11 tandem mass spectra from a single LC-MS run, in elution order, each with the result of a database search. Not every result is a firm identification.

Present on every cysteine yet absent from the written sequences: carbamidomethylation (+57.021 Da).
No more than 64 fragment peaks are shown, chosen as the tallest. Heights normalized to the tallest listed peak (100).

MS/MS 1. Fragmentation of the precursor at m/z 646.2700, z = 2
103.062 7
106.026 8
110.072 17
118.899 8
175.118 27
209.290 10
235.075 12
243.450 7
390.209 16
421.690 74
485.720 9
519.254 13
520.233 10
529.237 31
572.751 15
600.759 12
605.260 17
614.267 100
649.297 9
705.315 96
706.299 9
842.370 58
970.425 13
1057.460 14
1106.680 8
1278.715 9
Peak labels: y_1 175.118, y_4 390.209, y_5 519.254, y_7 705.315, y_8 842.370, y_8 2+ 421.690, y_10 970.425, y_10 2+ 485.720, y_11 1057.460, y_11 2+ 529.237, y_12 2+ 572.751, b_2 235.075, y_11-H2O 2+ 520.233, parent-CH4SO 2+ 614.267, imm(H) 110.072
Ranking:
- M(+15.99)SSGAHGEEGSAR (confidence 99%)
Bond coverage: 8 of 12 | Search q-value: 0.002 | Measured neutral mass: 1290.525 Da | Order not fixed by the main ion series: G4-A5, G7-E8, G10-A12

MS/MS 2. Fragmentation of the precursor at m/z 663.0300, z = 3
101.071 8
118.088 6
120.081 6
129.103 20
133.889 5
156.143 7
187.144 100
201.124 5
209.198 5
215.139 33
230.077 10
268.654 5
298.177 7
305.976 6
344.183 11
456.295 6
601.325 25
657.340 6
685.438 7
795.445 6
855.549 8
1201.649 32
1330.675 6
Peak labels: y_10 1201.649, y_10 2+ 601.325, b_2 215.139, b_3 344.183, y_1-H2O 129.103, a_2 187.144, int. SI 201.124
Ranking:
- LTELEKALNSIIDVYHK with an M+1 precursor (confidence 35%)
- LTELEKALN(+0.98)SIIDVYHK (confidence 25%)
- TITLEVEPSDTIENVKAK (confidence 15%)
- something else (confidence 25%)
Measured neutral mass: 1986.068 Da (M+1 peak)

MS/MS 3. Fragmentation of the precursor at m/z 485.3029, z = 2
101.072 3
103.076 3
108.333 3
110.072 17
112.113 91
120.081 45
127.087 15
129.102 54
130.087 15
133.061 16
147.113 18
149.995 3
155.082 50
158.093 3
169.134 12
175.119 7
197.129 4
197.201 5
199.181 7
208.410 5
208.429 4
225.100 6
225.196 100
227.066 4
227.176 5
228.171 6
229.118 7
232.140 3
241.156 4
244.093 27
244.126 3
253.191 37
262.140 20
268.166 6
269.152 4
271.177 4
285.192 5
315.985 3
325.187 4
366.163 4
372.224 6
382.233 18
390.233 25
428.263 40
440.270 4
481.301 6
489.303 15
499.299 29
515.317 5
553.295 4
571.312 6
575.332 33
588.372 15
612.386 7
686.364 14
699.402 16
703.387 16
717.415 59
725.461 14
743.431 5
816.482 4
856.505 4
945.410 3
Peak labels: y_1 147.113, y_2 262.140, y_3 390.233, y_4 489.303, y_5 588.372, y_6 717.415, b_2 253.191, b_3 382.233, b_4 481.301, y_1-H2O 129.102, y_1-NH3 130.087, y_2-H2O 244.126, y_3-H2O 372.224, y_6-H2O 699.402, a_1 112.113, a_2 225.196, int. VK 228.171, int. EV 229.118
Ranking:
- (+26.02)-ILEVVKDK (confidence 70%)
- something else (confidence 30%)
Measured neutral mass: 968.591 Da

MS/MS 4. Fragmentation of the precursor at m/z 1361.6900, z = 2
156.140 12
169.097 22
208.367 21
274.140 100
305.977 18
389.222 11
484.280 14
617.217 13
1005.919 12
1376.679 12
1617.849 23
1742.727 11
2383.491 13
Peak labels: y_3 274.140, y_5 484.280, y_16 1617.849, b_3 389.222, int. PA 169.097
Ranking:
- FLQCAEQVQPPRSPATVEAQPLPAS with an M+1 precursor (confidence 60%)
- something else (confidence 40%)
Measured neutral mass: 2721.365 Da (M+1 peak)

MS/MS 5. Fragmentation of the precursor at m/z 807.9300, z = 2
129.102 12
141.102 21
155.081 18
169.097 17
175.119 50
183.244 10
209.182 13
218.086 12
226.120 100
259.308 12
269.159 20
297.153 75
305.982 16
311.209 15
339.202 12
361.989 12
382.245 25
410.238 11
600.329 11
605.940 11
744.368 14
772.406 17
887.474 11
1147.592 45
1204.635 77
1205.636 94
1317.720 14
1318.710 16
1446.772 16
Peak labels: y_1 175.119, y_10 1147.592, y_11 1204.635, y_12 1317.720, b_2 169.097, b_3 226.120, b_4 297.153, b_5 410.238, a_2 141.102, a_4 269.159, a_5 382.245, int. PG 155.081, int. PGAI 339.202, y_11 13C 1205.636
Ranking:
- APGAIGPYSQAVLVDR with an M+1 precursor (confidence 70%)
- something else (confidence 30%)
Measured neutral mass: 1613.845 Da (M+1 peak)

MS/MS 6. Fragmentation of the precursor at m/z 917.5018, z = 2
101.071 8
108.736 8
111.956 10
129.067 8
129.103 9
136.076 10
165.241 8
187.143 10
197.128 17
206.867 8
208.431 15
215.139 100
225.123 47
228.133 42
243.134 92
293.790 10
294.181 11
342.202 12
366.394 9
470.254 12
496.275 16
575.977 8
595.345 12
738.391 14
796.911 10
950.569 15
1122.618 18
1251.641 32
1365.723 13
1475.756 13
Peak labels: y_2 294.181, y_4 496.275, y_5 595.345, y_8 950.569, y_10 1122.618, b_2 243.134, b_3 342.202, y_1-H2O 129.103, y_13-NH3 2+ 738.391, b_2-H2O 225.123, a_2 215.139, int. VQ 228.133, imm(Q) 101.071
Ranking:
- (+42.01)-TVVQLEGDNKLVTTFK (confidence 90%)
Bond coverage: 7 of 15 | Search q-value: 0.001 | Measured neutral mass: 1832.989 Da | Order not fixed by the main ion series: T1-V2, Q4-E6, G7-D8, N9-L11, F15-K16

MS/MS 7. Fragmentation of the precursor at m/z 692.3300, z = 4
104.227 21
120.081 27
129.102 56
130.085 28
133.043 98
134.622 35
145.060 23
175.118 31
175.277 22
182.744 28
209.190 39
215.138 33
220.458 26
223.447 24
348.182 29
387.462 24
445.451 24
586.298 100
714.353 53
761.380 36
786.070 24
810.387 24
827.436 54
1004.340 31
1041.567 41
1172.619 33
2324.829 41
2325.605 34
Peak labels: y_1 175.118, y_4 586.298, y_5 714.353, y_6 827.436, y_8 1041.567, b_2 145.060, imm(F) 120.081, imm(C(cam)) 133.043
Ranking:
- GSCSTEVEKETQEKMTILQTYFR with an M+1 precursor (confidence 50%)
- GSCSTEVEKETQ(+0.98)EKMTILQTYFR (confidence 40%)
Measured neutral mass: 2765.291 Da (M+1 peak)

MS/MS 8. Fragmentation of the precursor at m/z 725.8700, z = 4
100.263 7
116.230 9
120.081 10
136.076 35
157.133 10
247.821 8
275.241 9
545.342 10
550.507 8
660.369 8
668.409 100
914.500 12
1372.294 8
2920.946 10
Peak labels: y_4 545.342, y_5 660.369, y_11 2+ 668.409, y_15 2+ 914.500, a_2 157.133, imm(F) 120.081, imm(Y) 136.076
Ranking:
- ALGNNFYEYYVDDPPRIVLDKLER with an M+1 precursor (confidence 35%)
- ALGNN(+0.98)FYEYYVDDPPRIVLDKLER (confidence 15%)
- ALGN(+0.98)NFYEYYVDDPPRIVLDKLER (confidence 10%)
- something else (confidence 40%)
Measured neutral mass: 2899.451 Da (M+1 peak)

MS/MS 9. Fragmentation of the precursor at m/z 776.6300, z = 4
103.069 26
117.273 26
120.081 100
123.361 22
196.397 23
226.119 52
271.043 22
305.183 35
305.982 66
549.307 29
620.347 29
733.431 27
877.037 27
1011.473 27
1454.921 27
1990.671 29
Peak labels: y_3 305.183, y_5 549.307, y_6 620.347, y_7 733.431, b_3-H2O 226.119, imm(F) 120.081
Ranking:
- GSVLPNSDKKADCTITM(+15.99)ADSDFLALMTGK with an M+1 precursor (confidence 55%)
- GSVLPN(+0.98)SDKKADCTITM(+15.99)ADSDFLALMTGK (confidence 5%)
- something else (confidence 40%)
Measured neutral mass: 3102.491 Da (M+1 peak)

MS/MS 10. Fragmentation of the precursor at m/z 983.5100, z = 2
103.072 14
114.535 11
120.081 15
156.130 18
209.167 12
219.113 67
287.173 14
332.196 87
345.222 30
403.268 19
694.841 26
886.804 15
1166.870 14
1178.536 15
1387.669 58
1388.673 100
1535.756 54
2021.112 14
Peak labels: y_3 345.222, y_9 1178.536, y_11 1388.673, y_11 2+ 694.841, y_12 1535.756, b_2 219.113, b_3 332.196, imm(F) 120.081
Ranking:
- FALVFPLMYHTWN(+0.98)GIR (confidence 85%)
- something else (confidence 15%)
Bond coverage: 6 of 15 | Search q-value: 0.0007 | Measured neutral mass: 1965.005 Da | Order not fixed by the main ion series: F1-A2, P6-L7, M8-N13, G14-R16

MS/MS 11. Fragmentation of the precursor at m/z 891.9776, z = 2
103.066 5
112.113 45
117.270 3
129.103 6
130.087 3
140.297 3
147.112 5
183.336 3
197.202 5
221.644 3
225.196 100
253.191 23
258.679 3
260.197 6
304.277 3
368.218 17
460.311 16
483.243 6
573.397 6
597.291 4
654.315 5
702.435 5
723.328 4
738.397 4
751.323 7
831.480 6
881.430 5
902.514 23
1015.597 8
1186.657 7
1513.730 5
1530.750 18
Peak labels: y_1 147.112, y_2 260.197, y_4 460.311, y_5 573.397, y_6 702.435, y_7 831.480, y_8 902.514, y_9 1015.597, y_11 1186.657, y_14 1530.750, b_2 253.191, b_3 368.218, b_4 483.243, b_5 597.291, b_6 654.315, b_8 881.430, y_1-H2O 129.103, y_1-NH3 130.087, y_14-NH3 1513.730, b_7-NH3 751.323, a_1 112.113, a_2 225.196
Ranking:
- (+26.02)-LLDDNGNIAEELSILK (confidence 70%)
- something else (confidence 30%)
Measured neutral mass: 1781.941 Da

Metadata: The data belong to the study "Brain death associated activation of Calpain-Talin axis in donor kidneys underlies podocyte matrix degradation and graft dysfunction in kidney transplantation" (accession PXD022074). Origin (species): Homo sapiens. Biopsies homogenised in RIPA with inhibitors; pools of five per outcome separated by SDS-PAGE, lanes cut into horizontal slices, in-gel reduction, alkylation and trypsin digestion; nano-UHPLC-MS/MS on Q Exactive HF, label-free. Cleavage enzyme: trypsin. The instrument in this experiment was Q Exactive HF.